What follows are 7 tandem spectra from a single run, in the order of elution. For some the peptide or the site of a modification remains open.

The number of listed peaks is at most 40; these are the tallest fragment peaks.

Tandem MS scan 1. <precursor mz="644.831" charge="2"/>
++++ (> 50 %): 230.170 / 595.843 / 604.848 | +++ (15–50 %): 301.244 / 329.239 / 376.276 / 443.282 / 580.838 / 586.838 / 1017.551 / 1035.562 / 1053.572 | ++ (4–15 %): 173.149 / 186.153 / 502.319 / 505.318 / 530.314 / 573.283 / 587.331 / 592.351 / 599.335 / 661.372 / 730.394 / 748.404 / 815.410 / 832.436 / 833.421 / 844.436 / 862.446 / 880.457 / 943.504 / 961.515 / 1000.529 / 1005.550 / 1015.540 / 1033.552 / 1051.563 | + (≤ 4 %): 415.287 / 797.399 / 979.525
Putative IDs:
  [TMT6plex]-VNSS[Phospho]SEK[TMT6plex] (confidence 98%)
Marked peaks: 230.170 whole tag; 301.244 a1; 329.239 b1; 376.276 y1; 415.287 a2; 443.282 b2; 502.319 a3; 505.318 y2; 530.314 b3; 592.351 y3; 595.843 prec-98^2+; 599.335 b4-98; 661.372 y4-98; 748.404 y5-98; 815.410 b6-98; 862.446 y6-98

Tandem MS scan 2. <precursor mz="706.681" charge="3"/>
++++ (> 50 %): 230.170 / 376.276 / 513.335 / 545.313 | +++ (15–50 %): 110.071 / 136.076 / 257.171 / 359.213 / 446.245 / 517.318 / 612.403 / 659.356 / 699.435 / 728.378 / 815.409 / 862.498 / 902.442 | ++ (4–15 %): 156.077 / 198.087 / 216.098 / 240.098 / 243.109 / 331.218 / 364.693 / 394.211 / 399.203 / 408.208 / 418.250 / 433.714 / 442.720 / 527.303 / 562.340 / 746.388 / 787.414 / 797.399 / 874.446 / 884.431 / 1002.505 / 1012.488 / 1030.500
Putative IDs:
  [TMT6plex]-ESVNSS[Phospho]SQQYSVHK[TMT6plex] (confidence 50%)
  [TMT6plex]-ESVNSSS[Phospho]QQYSVHK[TMT6plex] (confidence 40%)
  [TMT6plex]-ESVNS[Phospho]SSQQYSVHK[TMT6plex] (confidence 5%)
Marked peaks under the best match: 110.071 imm. H; 136.076 imm. Y; 198.087 int(SQ-18); 216.098 int(SQ); 230.170 whole tag; 257.171 y2^2+; 331.218 a1; 359.213 b1; 376.276 y1; 418.250 a2; 446.245 b2; 513.335 y2; 517.318 a3; 527.303 b3-18; 545.313 b3; 612.403 y3; 659.356 b4; 699.435 y4; 728.378 b5-18; 746.388 b5; 815.409 b6-98; 862.498 y5; 902.442 b7-98; 1030.500 b8-98

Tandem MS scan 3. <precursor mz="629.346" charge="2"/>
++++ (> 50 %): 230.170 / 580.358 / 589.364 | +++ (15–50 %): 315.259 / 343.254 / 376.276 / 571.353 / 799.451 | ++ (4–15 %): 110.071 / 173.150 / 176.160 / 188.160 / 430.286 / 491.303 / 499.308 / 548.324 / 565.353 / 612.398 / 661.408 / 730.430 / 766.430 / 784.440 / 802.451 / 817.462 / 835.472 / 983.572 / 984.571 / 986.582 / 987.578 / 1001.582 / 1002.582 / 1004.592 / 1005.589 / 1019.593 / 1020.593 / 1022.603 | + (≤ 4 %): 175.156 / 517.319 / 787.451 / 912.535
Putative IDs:
  [TMT6plex]-ISS[Phospho]LGDK[TMT6plex] (confidence 99%)
Marked peaks: 230.170 whole tag; 315.259 a1; 343.254 b1; 376.276 y1; 430.286 b2; 491.303 y2; 499.308 b3-98; 548.324 y3; 580.358 prec-98^2+; 612.398 b4-98; 661.408 y4; 730.430 y5-98; 784.440 b6-98; 817.462 y6-98

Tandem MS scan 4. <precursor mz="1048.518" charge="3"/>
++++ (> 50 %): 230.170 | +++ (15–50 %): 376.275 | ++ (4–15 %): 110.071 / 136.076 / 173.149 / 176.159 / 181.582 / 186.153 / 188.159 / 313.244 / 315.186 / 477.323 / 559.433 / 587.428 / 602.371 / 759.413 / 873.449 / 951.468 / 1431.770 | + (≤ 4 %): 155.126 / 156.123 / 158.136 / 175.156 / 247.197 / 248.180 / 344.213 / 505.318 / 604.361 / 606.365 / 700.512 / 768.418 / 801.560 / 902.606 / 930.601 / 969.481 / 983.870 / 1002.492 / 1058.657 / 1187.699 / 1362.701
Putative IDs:
  [TMT6plex]-K[TMT6plex]LTEQEENGTK[TMT6plex]ES[Phospho]S[Phospho]EETK[TMT6plex] (confidence 45%)
  [TMT6plex]-K[TMT6plex]LTEQEENGT[Phospho]K[TMT6plex]ES[Phospho]SEETK[TMT6plex] (confidence 25%)
  [TMT6plex]-K[TMT6plex]LTEQEENGT[Phospho]K[TMT6plex]ESS[Phospho]EETK[TMT6plex] (confidence 20%)
Marked peaks under the best match: 230.170 whole tag; 376.275 y1; 477.323 y2; 559.433 a1; 587.428 b1; 606.365 y3; 700.512 b2; 801.560 b3; 902.606 a4; 930.601 b4; 1058.657 b5; 1187.699 b6

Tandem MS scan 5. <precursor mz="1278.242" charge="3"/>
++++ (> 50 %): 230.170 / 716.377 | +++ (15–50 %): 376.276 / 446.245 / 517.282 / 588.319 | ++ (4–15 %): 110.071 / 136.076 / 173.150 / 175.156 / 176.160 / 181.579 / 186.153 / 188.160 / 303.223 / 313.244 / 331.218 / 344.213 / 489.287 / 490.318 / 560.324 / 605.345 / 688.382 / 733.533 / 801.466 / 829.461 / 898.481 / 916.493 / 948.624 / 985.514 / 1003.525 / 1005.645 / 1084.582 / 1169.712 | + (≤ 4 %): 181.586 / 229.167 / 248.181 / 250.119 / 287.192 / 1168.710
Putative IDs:
  [TMT6plex]-TDAAQISSVES[Phospho]TSEDM[Oxidation]NYS[Phospho]NEYGSQK[TMT6plex]K[TMT6plex] (confidence 15%)
  [TMT6plex]-TDAAQISSVES[Phospho]TS[Phospho]EDM[Oxidation]NYSNEYGSQK[TMT6plex]K[TMT6plex] (confidence 15%)
  [TMT6plex]-TDAAQISSVESTS[Phospho]EDM[Oxidation]NYS[Phospho]NEYGSQK[TMT6plex]K[TMT6plex] (confidence 10%)
  [TMT6plex]-TDAAQISSVES[Phospho]TSEDM[Oxidation]NY[Phospho]SNEYGSQK[TMT6plex]K[TMT6plex] (confidence 10%)
Marked peaks under the best match: 136.076 imm. Y; 230.170 whole tag; 303.223 a1; 331.218 b1; 376.276 y1; 446.245 b2; 489.287 a3; 517.282 b3; 560.324 a4; 588.319 b4; 688.382 a5; 716.377 b5; 733.533 y2; 801.466 a6; 829.461 b6; 898.481 b7-18; 916.493 b7; 948.624 y4; 985.514 b8-18; 1003.525 b8; 1005.645 y5; 1084.582 b9-18; 1168.710 y6; 1169.712 y6 13C

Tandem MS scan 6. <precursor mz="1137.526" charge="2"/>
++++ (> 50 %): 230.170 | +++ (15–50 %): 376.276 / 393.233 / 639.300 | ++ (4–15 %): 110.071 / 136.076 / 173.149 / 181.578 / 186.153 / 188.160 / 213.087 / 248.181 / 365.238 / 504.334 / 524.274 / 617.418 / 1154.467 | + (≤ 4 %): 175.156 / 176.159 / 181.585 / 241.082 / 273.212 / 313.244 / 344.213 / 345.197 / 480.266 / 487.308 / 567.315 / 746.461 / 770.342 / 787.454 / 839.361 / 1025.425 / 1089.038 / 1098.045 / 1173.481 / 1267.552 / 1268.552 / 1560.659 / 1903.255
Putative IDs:
  [TMT6plex]-YMDMS[Phospho]GEELYEIQK[TMT6plex] (confidence 99%)
Marked peaks: 136.076 imm. Y; 230.170 whole tag; 365.238 a1; 376.276 y1; 393.233 b1; 487.308 y2-17; 504.334 y2; 524.274 b2; 617.418 y3; 639.300 b3; 746.461 y4; 770.342 b4; 839.361 b5-98; 1025.425 b7-98; 1154.467 b8-98; 1267.552 b9-98; 1268.552 b9-98 13C

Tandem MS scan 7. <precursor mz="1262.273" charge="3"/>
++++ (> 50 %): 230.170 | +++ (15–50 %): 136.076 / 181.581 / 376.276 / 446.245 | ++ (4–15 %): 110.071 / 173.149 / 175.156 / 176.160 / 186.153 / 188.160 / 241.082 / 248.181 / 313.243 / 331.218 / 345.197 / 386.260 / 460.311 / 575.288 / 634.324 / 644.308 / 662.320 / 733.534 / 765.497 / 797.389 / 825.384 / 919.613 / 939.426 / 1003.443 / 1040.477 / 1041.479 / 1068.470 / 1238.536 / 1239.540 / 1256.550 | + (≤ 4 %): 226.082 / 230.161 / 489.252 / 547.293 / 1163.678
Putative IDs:
  [TMT6plex]-TDESYNETSLLS[Phospho]SDEEGEVNLEDWK[TMT6plex]K[TMT6plex] (confidence 40%)
  [TMT6plex]-TDESYNETSLLSS[Phospho]DEEGEVNLEDWK[TMT6plex]K[TMT6plex] (confidence 40%)
  [TMT6plex]-TDESYNETS[Phospho]LLSSDEEGEVNLEDWK[TMT6plex]K[TMT6plex] (confidence 5%)
Marked peaks under the best match: 136.076 imm. Y; 230.170 whole tag; 331.218 b1; 376.276 y1; 446.245 b2; 460.311 y3^2+; 547.293 a3; 575.288 b3; 634.324 a4; 644.308 b4-18; 662.320 b4; 733.534 y2; 797.389 a5; 825.384 b5; 919.613 y3; 939.426 b6; 1040.477 a7; 1041.479 a7 13C; 1068.470 b7; 1163.678 y5; 1238.536 b9-18; 1239.540 b9-18 13C; 1256.550 b9

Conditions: The sample was prepared from Plasmodium falciparum 3D7. Sample details: strain: 3D7 DiCre PP7-HA:loxP; material: schizonts (saponin-lysed parasite pellet); medium: RPMI 1640 with Albumax II in human erythrocytes; extract: SMOAC phosphopeptide enrichment, basic reversed-phase fractionation; tmt channels: vehicle (DMSO) vs rapamycin-induced PP7 disruption, 5 each; fraction: fraction 4. Digested with trypsin. Peptides were fragmented with HCD and the spectra were recorded on Orbitrap Eclipse.